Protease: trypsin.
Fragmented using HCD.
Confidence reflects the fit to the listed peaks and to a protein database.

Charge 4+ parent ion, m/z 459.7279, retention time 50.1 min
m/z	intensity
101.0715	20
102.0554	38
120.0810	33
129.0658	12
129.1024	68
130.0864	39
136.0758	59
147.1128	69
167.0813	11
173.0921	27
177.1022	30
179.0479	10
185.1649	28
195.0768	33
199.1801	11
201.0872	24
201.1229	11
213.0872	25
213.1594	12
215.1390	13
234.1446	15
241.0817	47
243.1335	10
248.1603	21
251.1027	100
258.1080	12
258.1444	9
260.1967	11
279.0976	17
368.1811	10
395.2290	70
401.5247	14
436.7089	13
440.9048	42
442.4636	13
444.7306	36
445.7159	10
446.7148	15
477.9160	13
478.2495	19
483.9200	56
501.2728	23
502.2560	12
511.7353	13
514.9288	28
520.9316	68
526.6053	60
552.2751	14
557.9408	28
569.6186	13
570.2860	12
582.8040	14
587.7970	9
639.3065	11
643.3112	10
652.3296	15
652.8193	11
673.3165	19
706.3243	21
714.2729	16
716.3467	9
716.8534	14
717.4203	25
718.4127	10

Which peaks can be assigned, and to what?
147.1128: y_1 +K; 444.7306: y_7 2+; 501.2728: y_8 2+ +I; 582.8040: y_9 2+ +Y; 440.9048: y_10 3+ +R; 483.9200: y_11 3+ +E; 526.6053: y_12 3+ +Q; 569.6186: y_13 3+ +E; 652.8193: b_10 2+; 129.1024: y_1-H2O; 130.0864: y_1-NH3; 258.1444: y_2-H2O; 241.0817: b_2-H2O; 102.0554: a_1; 101.0715: immonium Q; 136.0758: immonium Y

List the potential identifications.
EEQERYIERAQQEK
Probability: 99%